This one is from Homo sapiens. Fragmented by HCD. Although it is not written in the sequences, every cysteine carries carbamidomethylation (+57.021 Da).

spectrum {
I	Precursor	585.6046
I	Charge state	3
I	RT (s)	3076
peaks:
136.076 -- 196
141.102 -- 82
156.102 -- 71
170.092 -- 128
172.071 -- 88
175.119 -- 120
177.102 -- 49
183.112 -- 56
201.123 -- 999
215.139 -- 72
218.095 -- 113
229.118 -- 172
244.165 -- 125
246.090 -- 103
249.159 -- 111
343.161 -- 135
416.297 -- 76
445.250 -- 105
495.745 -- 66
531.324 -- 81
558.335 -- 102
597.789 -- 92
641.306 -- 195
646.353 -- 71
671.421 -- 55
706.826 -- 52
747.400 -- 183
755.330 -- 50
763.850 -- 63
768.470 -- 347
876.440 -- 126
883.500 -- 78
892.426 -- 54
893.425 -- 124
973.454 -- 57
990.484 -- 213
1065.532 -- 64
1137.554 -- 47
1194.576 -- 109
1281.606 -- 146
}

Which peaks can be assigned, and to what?
175.119 (y(1)) | 201.123 (a(2)) | 218.095 (int NM-CO) | 229.118 (b(2)) | 246.090 (int NM) | 343.161 (b(3)) | 416.297 (y(3)) | 495.745 (y(8) 2+) | 531.324 (y(4)) | 597.789 (y(10) 2+) | 641.306 (y(11) 2+) | 646.353 (y(5)) | 706.826 (y(12) 2+) | 747.400 (y(6)) | 755.330 (y(13)-NH3 2+) | 763.850 (y(13) 2+) | 876.440 (y(7)) | 973.454 (y(8)-NH3) | 990.484 (y(8)) | 1137.554 (y(9)) | 1194.576 (y(10)) | 1281.606 (y(11))

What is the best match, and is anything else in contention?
{"DINMSGFNETDDLKR": "very high, 99%"}

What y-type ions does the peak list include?
y1, y3, y4, y5, y6, y7, y8, y9, y10, y11, y12 and y13.

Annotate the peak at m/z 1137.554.
At m/z 1137.554 the ion is y(9), which denotes the last 9 residues (FNETDDLKR), charge 1+.

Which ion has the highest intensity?
The ion observed at m/z 201.123 is a(2). It represents the first 2 residues (DI), charge 1+, minus CO.

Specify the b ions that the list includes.
b2 and b3.